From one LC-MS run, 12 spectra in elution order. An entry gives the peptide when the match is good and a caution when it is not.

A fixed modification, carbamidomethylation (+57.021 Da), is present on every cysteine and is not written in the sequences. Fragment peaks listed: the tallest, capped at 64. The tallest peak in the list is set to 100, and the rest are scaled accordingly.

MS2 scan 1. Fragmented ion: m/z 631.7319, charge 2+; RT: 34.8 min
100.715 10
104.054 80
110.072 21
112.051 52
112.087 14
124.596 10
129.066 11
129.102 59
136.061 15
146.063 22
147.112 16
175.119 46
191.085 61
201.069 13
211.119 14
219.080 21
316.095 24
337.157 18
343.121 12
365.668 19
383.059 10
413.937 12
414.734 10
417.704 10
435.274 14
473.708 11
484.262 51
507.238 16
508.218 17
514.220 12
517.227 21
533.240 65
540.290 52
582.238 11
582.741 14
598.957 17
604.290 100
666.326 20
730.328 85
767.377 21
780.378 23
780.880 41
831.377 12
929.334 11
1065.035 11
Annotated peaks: 604.290 -> y5; 730.328 -> y7-H3PO4; 104.054 -> Imm-M; 191.085 -> a2; 540.290 -> y5-CH4SO; 175.119 -> y1; 316.095 -> b3-H2O; 219.080 -> b2; 517.227 -> y10-H3PO4++; 365.668 -> y7-H3PO4++; 337.157 -> y6-H3PO4++; 507.238 -> y4; 112.087 -> Imm-R-NH3; 582.741 -> precursor-H3PO4++; 201.069 -> b2-H2O; 831.377 -> y8-H3PO4; 473.708 -> y9-H3PO4++
Rank 1: MSDTGS[+79.9663]PGM[+15.9949]QR (confident)
Monoisotopic mass: 1261.4468 Da
Bond coverage: 4 of 10
Protein match: Kinesin-like protein KIF1B (KIF1B, O60333)
Location: 1449-1459
Observed mass: 1261.449 Da

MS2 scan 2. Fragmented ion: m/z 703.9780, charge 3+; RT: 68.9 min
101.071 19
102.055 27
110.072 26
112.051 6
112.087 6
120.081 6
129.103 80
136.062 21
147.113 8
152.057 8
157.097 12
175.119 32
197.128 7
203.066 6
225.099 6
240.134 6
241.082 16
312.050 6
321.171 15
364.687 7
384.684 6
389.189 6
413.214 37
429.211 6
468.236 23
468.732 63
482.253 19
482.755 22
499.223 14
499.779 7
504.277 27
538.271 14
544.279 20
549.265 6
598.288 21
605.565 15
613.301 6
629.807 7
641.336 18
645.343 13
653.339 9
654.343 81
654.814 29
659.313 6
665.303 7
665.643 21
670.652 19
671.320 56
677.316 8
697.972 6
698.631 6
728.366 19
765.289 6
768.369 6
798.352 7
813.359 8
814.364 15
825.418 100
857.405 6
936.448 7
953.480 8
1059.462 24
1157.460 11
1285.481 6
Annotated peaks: 825.418 -> y7; 468.732 -> y8-NH3++; 671.320 -> precursor-H3PO4+++; 413.214 -> y7++; 175.119 -> y1; 504.277 -> y4; 102.055 -> Imm-E; 110.072 -> Imm-H; 1059.462 -> b11-H3PO4; 468.236 -> y8-H2O++; 598.288 -> b6-H3PO4; 101.071 -> Imm-Q; 728.366 -> y6; 641.336 -> y5; 321.171 -> y5++; 499.223 -> b5-H3PO4; 953.480 -> y8; 364.687 -> y6++; 936.448 -> y8-NH3; 798.352 -> b16-H3PO4++; 112.087 -> Imm-R-NH3; 429.211 -> b9-H3PO4++; 697.972 -> precursor-H2O+++; 203.066 -> int. SD; 225.099 -> int. SH; 765.289 -> b7-H2O; 857.405 -> b9-H3PO4
Rank 1: SGRES[+79.9663]VSTASDQPSHSLER (tentative) or S[+79.9663]GRESVSTASDQPSHSLER (doubtful)
Localization is not certain.
Protein match: Partitioning defective 3 homolog (PARD3, Q8TEW0)
Location: 958-976
Observed mass: 2108.912 Da

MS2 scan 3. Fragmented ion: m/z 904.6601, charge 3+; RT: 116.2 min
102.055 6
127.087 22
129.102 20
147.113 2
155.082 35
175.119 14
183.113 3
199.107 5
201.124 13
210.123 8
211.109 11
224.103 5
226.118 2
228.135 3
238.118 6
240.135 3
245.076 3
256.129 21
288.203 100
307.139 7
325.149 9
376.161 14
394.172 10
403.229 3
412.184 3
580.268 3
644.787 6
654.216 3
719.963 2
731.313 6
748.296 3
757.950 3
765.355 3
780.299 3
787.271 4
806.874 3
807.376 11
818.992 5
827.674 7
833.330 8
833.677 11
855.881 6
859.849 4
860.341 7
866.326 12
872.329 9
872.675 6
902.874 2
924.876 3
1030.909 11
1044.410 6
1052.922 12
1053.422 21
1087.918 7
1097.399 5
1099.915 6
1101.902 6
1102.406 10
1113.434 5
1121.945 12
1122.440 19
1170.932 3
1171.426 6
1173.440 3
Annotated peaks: 288.203 -> y2; 155.082 -> b2; 127.087 -> a2; 1053.422 -> y18-H3PO4++ iso1; 256.129 -> b3; 175.119 -> y1; 1052.922 -> y18-H3PO4++; 1102.406 -> y18++ iso1; 325.149 -> b4-H2O; 1101.902 -> y18++; 644.787 -> y11-H3PO4++; 238.118 -> b3-H2O; 102.055 -> Imm-E; 199.107 -> int. PT; 412.184 -> b5-H3PO4; 580.268 -> y10-H3PO4++; 245.076 -> int. DE; 403.229 -> y3; 228.135 -> a3
Rank 1: GPTSS[+79.9663]PCEEEGDEGEEDRTS[+79.9663]DLR (tentative) or GPTSS[+79.9663]PCEEEGDEGEEDRT[+79.9663]SDLR (doubtful) or GPTS[+79.9663]SPCEEEGDEGEEDRTS[+79.9663]DLR (doubtful) or GPTS[+79.9663]SPCEEEGDEGEEDRT[+79.9663]SDLR (doubtful)
Localization is not certain.
Protein match: Zinc finger CCCH domain-containing protein 18 (ZC3H18, Q86VM9)
Location: 91-113
Observed mass: 2710.958 Da

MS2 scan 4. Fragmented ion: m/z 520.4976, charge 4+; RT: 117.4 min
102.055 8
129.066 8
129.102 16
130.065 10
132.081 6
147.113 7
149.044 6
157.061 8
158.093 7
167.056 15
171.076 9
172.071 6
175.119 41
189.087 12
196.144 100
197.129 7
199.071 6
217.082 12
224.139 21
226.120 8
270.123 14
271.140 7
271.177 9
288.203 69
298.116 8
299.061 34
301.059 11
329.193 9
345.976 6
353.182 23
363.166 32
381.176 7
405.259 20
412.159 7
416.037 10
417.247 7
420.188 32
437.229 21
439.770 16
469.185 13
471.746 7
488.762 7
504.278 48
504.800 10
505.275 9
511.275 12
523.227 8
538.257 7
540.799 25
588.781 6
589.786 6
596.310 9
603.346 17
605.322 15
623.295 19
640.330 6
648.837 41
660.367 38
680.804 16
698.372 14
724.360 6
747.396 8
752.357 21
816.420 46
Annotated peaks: 648.837 -> y12-H3PO4++; 175.119 -> y1; 540.799 -> y10-H3PO4++; 405.259 -> y7++; 439.770 -> y8-H3PO4++; 605.322 -> y11-H3PO4++; 698.372 -> y13-H3PO4++; 469.185 -> b4-H2O; 329.193 -> y3; 102.055 -> a1; 298.116 -> b2-H2O; 488.762 -> y8++; 158.093 -> y1-NH3; 271.140 -> int. NGV; 412.159 -> b3-H2O; 589.786 -> y10++
Rank 1: EWNGVVSESDS[+79.9663]PVKRPGR (fairly confident)
Monoisotopic mass: 2077.9582 Da
Bond coverage: 5 of 17
Protein match: DNA ligase 1 (LIG1, P18858)
Location: 41-58
Observed mass: 2077.961 Da

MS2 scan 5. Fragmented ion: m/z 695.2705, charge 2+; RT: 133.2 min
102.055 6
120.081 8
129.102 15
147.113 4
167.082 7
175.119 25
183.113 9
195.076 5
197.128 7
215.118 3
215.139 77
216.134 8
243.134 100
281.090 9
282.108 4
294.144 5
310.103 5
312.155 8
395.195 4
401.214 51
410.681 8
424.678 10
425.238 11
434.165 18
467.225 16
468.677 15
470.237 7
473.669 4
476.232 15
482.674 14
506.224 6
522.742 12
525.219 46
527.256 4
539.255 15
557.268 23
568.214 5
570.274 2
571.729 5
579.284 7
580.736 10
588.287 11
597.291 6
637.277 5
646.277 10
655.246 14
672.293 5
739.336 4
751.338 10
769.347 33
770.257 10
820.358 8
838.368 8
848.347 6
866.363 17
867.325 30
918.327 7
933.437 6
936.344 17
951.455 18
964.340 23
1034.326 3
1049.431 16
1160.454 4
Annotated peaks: 243.134 -> b2; 215.139 -> a2; 401.214 -> y3; 525.219 -> y9-H3PO4++; 769.347 -> y7-H3PO4; 867.325 -> y7; 175.119 -> y1; 557.268 -> y5-H3PO4; 434.165 -> y7++; 936.344 -> y8-H3PO4; 1049.431 -> y9-H3PO4; 468.677 -> y8-H3PO4++; 655.246 -> y5; 425.238 -> b4-H3PO4; 646.277 -> precursor-H3PO4++; 281.090 -> int. IS[+79.9663]; 470.237 -> y4-H3PO4; 102.055 -> Imm-E; 568.214 -> y4; 672.293 -> y6-H3PO4; 1034.326 -> y8
Rank 1: LEIS[+79.9663]PDSS[+79.9663]PER (confident)
Monoisotopic mass: 1388.5262 Da
Bond coverage: 7 of 10
Protein match: Plakophilin-2 (PKP2, Q99959)
Location: 148-158
Observed mass: 1388.526 Da

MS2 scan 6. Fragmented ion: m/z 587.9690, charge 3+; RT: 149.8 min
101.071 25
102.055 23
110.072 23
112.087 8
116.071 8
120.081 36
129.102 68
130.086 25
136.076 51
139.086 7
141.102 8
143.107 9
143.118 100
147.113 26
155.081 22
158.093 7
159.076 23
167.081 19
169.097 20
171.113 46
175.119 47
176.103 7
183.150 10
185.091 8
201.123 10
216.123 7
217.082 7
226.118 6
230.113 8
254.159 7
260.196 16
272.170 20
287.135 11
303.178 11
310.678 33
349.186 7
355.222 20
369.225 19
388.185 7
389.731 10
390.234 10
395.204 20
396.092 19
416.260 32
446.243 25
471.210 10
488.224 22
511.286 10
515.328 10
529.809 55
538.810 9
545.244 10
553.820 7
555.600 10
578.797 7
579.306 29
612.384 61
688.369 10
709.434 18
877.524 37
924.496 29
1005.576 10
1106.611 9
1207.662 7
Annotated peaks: 143.118 -> a2; 612.384 -> y6; 175.119 -> y1; 171.113 -> b2; 877.524 -> y9-H3PO4; 416.260 -> y4; 101.071 -> Imm-Q; 355.222 -> y7++; 709.434 -> y7; 287.135 -> int. TGQ; 303.178 -> y3; 515.328 -> y5; 1005.576 -> y10-H3PO4; 389.731 -> y8-H3PO4++; 112.087 -> Imm-R-NH3; 553.820 -> y11-H3PO4++; 388.185 -> int. TGQT; 1207.662 -> y12-H3PO4; 158.093 -> y1-NH3
Rank 1: AVTGQTTQVS[+79.9663]PPVIAGR (confident)
Monoisotopic mass: 1760.8822 Da
Bond coverage: 7 of 16
Protein match: Protein lin-54 homolog (LIN54, Q6MZP7)
Location: 255-271
Observed mass: 1760.885 Da

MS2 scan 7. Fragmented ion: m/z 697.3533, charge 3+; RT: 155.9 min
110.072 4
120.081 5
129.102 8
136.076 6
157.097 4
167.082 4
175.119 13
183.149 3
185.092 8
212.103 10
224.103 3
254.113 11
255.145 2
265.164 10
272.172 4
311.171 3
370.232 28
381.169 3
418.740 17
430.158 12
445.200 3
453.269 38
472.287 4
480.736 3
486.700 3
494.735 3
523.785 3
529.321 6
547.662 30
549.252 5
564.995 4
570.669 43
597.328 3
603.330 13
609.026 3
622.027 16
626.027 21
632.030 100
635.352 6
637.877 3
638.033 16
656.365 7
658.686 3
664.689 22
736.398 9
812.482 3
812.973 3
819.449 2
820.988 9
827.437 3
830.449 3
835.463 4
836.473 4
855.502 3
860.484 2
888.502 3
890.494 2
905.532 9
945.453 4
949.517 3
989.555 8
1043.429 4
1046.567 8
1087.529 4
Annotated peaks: 453.269 -> y8-H3PO4++; 370.232 -> y6++; 664.689 -> precursor-H3PO4+++; 175.119 -> y1; 254.113 -> b3-H3PO4; 265.164 -> y4++; 820.988 -> y15-H3PO4++; 905.532 -> y8-H3PO4; 989.555 -> b10-H3PO4; 185.092 -> b2; 529.321 -> y4; 167.082 -> b2-H2O; 157.097 -> a2; 1087.529 -> b10; 494.735 -> b9++; 445.200 -> b8++
Rank 1: SPS[+79.9663]PLRGNVVPS[+79.9663]PLPTRR (tentative) or S[+79.9663]PSPLRGNVVPS[+79.9663]PLPTRR (doubtful)
Localization is not certain.
Protein match: Calcium-regulated heat-stable protein 1 (CARHSP1, Q9Y2V2)
Location: 30-47
Observed mass: 2089.038 Da

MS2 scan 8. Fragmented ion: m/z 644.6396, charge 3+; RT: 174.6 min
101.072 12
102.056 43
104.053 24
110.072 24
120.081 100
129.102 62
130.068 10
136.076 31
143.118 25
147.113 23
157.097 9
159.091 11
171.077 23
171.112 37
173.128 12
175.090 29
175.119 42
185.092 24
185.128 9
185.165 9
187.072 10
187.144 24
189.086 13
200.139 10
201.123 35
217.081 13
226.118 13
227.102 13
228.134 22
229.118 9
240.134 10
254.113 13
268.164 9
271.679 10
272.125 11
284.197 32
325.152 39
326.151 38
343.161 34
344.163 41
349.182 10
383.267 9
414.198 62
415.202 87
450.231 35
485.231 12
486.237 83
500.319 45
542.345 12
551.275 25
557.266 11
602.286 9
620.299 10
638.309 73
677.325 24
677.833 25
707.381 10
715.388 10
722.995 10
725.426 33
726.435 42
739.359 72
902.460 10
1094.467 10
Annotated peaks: 638.309 -> y6; 739.359 -> y7; 175.119 -> y1; 171.112 -> b2; 450.231 -> y4; 284.197 -> b3; 551.275 -> y5; 143.118 -> a2; 349.182 -> y3; 620.299 -> y6-H2O; 1094.467 -> b10; 383.267 -> b4
Rank 1: VALVNDSLS[+79.9663]DVTSTTSSR (leaning) or VALVNDS[+79.9663]LSDVTSTTSSR (doubtful)
Localization is not certain.
Protein match: Zinc finger CCCH-type antiviral protein 1 (ZC3HAV1, Q7Z2W4)
Location: 486-503
Observed mass: 1930.897 Da

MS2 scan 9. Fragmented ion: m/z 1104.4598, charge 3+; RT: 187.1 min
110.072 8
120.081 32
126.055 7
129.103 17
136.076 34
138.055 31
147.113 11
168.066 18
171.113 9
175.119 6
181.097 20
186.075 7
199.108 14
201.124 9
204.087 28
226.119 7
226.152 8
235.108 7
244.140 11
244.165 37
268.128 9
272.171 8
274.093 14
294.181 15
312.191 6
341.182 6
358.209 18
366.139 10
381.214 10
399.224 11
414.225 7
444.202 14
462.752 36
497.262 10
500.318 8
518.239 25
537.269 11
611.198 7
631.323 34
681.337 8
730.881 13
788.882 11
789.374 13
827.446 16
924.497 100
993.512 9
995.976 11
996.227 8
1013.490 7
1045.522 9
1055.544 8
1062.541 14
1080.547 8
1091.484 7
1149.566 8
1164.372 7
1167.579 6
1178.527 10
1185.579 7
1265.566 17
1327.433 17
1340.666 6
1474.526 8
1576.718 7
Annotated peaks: 924.497 -> y8; 244.165 -> y2; 462.752 -> y8++; 136.076 -> Imm-Y; 631.323 -> y5; 120.081 -> Imm-F; 518.239 -> y4; 181.097 -> int. PT-H2O; 358.209 -> y3; 1265.566 -> y11; 129.103 -> y1-H2O; 1327.433 -> b12; 827.446 -> y7; 294.181 -> int. PPV; 199.108 -> int. PT; 444.202 -> b4-H3PO4; 244.140 -> b2; 147.113 -> y1; 399.224 -> int. SPTL; 788.882 -> y14++; 1178.527 -> y10; 497.262 -> y9-H3PO4++; 201.124 -> int. LS; 993.512 -> y9-H3PO4; 171.113 -> int. PT-CO; 1474.526 -> b13; 1080.547 -> y10-H3PO4; 681.337 -> int. PPVLCN; 1091.484 -> y9; 611.198 -> b5-H2O; 414.225 -> y7++; 1164.372 -> b11; 235.108 -> int. FS; 341.182 -> y3-NH3; 1167.579 -> y11-H3PO4; 312.191 -> int. PTL
Rank 1: RSS[+79.9663]MSSCGSSGYFSSSPTLSSS[+79.9663]PPVLCNPK (leaning) or RS[+79.9663]SMSSCGSSGYFSSSPTLSSS[+79.9663]PPVLCNPK (doubtful)
Localization is not certain.
Protein match: DEP domain-containing mTOR-interacting protein (DEPTOR, Q8TB45)
Location: 278-307
Observed mass: 3310.358 Da

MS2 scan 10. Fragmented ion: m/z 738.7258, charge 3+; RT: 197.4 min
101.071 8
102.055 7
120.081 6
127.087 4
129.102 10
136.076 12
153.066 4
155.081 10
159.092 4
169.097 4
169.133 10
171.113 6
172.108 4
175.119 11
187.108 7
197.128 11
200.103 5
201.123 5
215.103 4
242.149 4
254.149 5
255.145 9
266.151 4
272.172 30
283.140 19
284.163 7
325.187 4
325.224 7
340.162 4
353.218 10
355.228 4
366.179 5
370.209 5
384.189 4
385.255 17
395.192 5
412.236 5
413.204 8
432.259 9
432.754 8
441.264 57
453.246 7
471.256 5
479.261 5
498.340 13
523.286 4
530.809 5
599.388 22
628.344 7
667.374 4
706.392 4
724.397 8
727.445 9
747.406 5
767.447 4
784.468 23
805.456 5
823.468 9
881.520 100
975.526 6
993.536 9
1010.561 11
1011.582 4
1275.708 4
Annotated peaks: 881.520 -> y8; 441.264 -> y8++; 272.172 -> y2; 784.468 -> y7; 599.388 -> y5; 283.140 -> int. PGQ; 385.255 -> y3; 498.340 -> y4; 197.128 -> int. PV; 1010.561 -> y9; 175.119 -> y1; 155.081 -> int. PG; 353.218 -> int. PVGV; 169.133 -> int. PV-CO; 823.468 -> b9; 255.145 -> y2-NH3; 432.259 -> y8-H2O++; 727.445 -> y6; 993.536 -> b11-H3PO4; 432.754 -> y8-NH3++; 101.071 -> Imm-Q; 724.397 -> b8; 102.055 -> Imm-E; 453.246 -> b5-H2O; 171.113 -> b2; 805.456 -> b9-H2O; 471.256 -> b5; 370.209 -> b4; 254.149 -> int. PVG; 200.103 -> int. AQ; 172.108 -> int. AQ-CO; 384.189 -> int. PGQT; 667.374 -> b7; 767.447 -> y7-NH3; 242.149 -> b3; 127.087 -> int. PG-CO; 706.392 -> b8-H2O
Rank 1: LGAQTPVGVS[+79.9663]TLEPGQTLLPR (tentative) or LGAQTPVGVST[+79.9663]LEPGQTLLPR (tentative)
Localization is not certain.
Protein match: FERM, ARHGEF and pleckstrin domain-containing protein 2 (FARP2, O94887)
Location: 18-38
Observed mass: 2213.156 Da

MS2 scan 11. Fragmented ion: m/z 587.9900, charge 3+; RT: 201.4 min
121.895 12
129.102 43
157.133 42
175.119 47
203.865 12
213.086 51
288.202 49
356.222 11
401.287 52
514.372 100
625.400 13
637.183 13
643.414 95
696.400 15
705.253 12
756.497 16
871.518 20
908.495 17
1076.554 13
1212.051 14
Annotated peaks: 514.372 -> y4; 643.414 -> y5; 401.287 -> y3; 213.086 -> int. PD; 288.202 -> y2; 175.119 -> y1; 157.133 -> a2; 871.518 -> y7; 756.497 -> y6; 696.400 -> b8-H3PO4; 625.400 -> y5-H2O
Rank 1: ALKGLGSS[+79.9663]PDLELLLR (tentative) or ALKGLGS[+79.9663]SPDLELLLR (tentative)
Localization is not certain.
Protein match: Solute carrier family 35 member C2 (SLC35C2, Q9NQQ7)
Location: 329-344
Observed mass: 1760.948 Da

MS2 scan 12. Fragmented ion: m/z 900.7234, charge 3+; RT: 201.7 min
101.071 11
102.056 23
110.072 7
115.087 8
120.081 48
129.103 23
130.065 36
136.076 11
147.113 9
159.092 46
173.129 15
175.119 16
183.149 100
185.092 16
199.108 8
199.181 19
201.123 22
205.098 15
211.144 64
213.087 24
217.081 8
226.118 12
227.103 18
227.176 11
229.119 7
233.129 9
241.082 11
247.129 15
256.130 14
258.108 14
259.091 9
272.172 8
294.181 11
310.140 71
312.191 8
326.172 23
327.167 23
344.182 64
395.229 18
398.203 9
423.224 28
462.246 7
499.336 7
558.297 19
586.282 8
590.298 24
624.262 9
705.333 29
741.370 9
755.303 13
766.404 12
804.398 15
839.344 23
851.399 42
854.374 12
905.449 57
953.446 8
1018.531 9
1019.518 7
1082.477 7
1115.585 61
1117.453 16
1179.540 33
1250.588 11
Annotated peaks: 120.081 -> Imm-F; 159.092 -> y3-H2O++; 1179.540 -> y10; 102.056 -> Imm-E; 839.344 -> b7-H2O; 129.103 -> y1-H2O; 1117.453 -> b9; 755.303 -> y6; 854.374 -> y7; 1250.588 -> y11; 136.076 -> Imm-Y; 624.262 -> y5; 147.113 -> y1; 953.446 -> y8; 1082.477 -> y9
Rank 1: RDSFIGT[+79.9663]PYWM[+15.9949]APEVVMCETSK (tentative) or RDS[+79.9663]FIGTPYWM[+15.9949]APEVVMCETSK (doubtful) or RDSFIGTPY[+79.9663]WM[+15.9949]APEVVMCETSK (doubtful)
Localization is not certain.
Protein match: STE20-like serine/threonine-protein kinase (SLK, Q9H2G2)
Location: 187-208
Observed mass: 2699.148 Da
Probably mixed in: ILDEDS[+79.9663]WSDGEQEPITVDQTWR (3+, m/z 900.39): 175.119 -> y1; 227.176 -> b2; 462.246 -> y3; 705.333 -> y5; 804.398 -> y6; 905.449 -> y7; 1018.531 -> y8; 1115.585 -> y9

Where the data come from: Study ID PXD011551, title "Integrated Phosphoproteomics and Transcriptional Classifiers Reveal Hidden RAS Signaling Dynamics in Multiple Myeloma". Taxon: Homo sapiens. Sample conditions: health: multiple myeloma; strain: MM.1S; extract: phosphopeptide enrichment (Fe3+-IMAC). The protease used was trypsin. Acquisition: HCD on Q Exactive Plus.